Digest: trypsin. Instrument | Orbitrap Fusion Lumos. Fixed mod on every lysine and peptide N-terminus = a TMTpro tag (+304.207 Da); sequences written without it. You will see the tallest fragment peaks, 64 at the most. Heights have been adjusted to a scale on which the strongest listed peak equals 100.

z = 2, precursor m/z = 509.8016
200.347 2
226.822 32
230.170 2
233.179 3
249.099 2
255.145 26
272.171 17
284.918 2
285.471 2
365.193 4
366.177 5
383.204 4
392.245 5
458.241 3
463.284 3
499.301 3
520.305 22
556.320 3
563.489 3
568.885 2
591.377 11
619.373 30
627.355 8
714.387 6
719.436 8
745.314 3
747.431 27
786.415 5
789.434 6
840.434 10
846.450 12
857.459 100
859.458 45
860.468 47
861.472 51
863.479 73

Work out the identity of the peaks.
272.171 [y2 +PR]; 499.301 [y4 +VQ]; 556.320 [y5 +G]; 627.355 [y6 +A]; 392.245 [b1 +S]; 463.284 [b2 +A]; 520.305 [b3 +G]; 619.373 [b4 +V]; 747.431 [b5 +Q]; 255.145 [y2-NH3]; 383.204 [y3-NH3]; 591.377 [a4]; 719.436 [a5]

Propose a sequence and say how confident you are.
1. SAGVQPR - confident

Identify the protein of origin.
Periplasmic protease (Bd2627, Q6MJY9), residues 145 to 151.